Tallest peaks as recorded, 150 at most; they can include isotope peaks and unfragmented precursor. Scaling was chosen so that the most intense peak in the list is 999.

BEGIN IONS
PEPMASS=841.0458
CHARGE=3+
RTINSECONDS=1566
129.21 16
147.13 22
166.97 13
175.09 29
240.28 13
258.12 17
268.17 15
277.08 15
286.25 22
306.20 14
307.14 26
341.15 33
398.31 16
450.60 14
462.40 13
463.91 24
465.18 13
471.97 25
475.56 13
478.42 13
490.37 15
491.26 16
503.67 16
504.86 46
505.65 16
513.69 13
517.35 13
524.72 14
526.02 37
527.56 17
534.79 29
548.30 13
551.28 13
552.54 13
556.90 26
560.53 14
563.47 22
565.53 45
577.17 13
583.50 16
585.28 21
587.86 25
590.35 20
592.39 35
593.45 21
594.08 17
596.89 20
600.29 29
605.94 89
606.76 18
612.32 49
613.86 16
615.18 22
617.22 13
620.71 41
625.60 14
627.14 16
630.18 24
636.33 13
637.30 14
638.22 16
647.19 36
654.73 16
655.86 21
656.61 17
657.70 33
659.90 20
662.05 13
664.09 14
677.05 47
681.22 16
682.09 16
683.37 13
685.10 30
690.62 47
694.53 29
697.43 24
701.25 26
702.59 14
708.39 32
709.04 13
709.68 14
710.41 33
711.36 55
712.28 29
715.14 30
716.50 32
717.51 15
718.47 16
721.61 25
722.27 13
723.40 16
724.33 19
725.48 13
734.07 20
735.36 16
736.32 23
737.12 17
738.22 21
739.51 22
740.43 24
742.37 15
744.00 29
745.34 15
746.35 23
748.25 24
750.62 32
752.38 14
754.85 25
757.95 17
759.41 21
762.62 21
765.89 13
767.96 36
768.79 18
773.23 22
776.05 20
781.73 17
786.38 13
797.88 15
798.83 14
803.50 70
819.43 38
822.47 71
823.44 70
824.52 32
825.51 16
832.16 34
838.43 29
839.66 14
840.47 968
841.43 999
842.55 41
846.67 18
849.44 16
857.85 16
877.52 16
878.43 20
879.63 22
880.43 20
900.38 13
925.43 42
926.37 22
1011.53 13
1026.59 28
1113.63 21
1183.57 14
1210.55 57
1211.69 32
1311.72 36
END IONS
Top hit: ADERQDAGGPAN[+0.9840]GAPSTSGGAYSQGAK [90%]
Modified residues: deamidation on N12; Elemental formula: C101H157N33O43; Explained intensity: 12%; Bond coverage: 15 of 26; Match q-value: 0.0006
Ions assigned: 147.13 is y1 | 490.37 is y5 | 534.79 is b11²⁺ | 592.39 is b12²⁺ | 600.29 is b5 | 605.94 is y13²⁺ | 620.71 is b13²⁺ | 715.14 is b6 | 724.33 is y7 | 748.25 is b16²⁺ | 786.38 is b7 | 838.43 is y9 | 900.38 is b9 | 925.43 is y10 | 926.37 is y10 13C | 1026.59 is y11 | 1113.63 is y12 | 1183.57 is b12 | 1210.55 is y13 | 1211.69 is y13 13C | 1311.72 is b14

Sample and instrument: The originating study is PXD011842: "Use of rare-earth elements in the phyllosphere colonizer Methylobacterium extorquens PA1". Derived from Methylorubrum extorquens PA1. enzyme=trypsin. Acquisition details: instrument Orbitrap Fusion, fragmentation HCD. Fragment m/z values are accurate only to about 0.5.